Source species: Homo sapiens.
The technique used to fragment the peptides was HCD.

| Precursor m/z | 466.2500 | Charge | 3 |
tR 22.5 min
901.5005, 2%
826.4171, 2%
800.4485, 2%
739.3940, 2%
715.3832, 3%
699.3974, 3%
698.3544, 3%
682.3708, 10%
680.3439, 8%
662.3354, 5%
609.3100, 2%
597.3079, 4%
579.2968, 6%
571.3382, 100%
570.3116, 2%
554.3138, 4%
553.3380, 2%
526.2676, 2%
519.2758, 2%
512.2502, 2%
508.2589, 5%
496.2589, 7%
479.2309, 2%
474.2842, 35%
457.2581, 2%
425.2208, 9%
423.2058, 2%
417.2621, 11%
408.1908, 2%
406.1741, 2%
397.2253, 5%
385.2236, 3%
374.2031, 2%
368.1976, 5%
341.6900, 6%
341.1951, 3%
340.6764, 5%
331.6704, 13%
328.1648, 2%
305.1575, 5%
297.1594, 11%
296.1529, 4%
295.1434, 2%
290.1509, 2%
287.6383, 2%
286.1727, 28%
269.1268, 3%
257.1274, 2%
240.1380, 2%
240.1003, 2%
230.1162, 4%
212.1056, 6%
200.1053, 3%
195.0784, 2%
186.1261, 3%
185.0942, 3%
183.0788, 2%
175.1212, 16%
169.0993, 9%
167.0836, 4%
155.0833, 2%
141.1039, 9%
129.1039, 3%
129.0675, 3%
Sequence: APAQQTTQPGGGKR
Match confidence: 99%
Modifications: none
Molecular formula: C57H97N21O20
Error: +4.5 ppm
Matched intensity: 79%
Bonds covered: 10 of 13
Protein match: THUMP domain-containing protein 1 (THUMPD1, Q9NXG2)
Organism: Homo sapiens
Fragment ions: y1 = 175.1212, y4 = 417.2621, y5 = 474.2842, y6 = 571.3382, y6²⁺ = 286.1727, y7 = 699.3974, y8 = 800.4485, y9 = 901.5005, b2 = 169.0993, b3 = 240.1380, b4 = 368.1976, b5 = 496.2589, b6 = 597.3079, b7 = 698.3544, b8 = 826.4171, y5-NH3 = 457.2581, y6-NH3 = 554.3138, y7-NH3 = 682.3708, y7-NH3²⁺ = 341.6900, y11-H2O²⁺ = 570.3116, b5-NH3 = 479.2309, b6-H2O = 579.2968, b7-H2O = 680.3439, a2 = 141.1039, internal PG = 155.0833, internal GK = 186.1261, internal AQ = 200.1053, internal PGG = 212.1056, internal QT = 230.1162, internal QQ = 257.1274, internal PGGG = 269.1268, internal PAQ = 297.1594, internal AQQ = 328.1648, internal PGGGK = 397.2253, internal PAQQ = 425.2208, internal PAQQT = 526.2676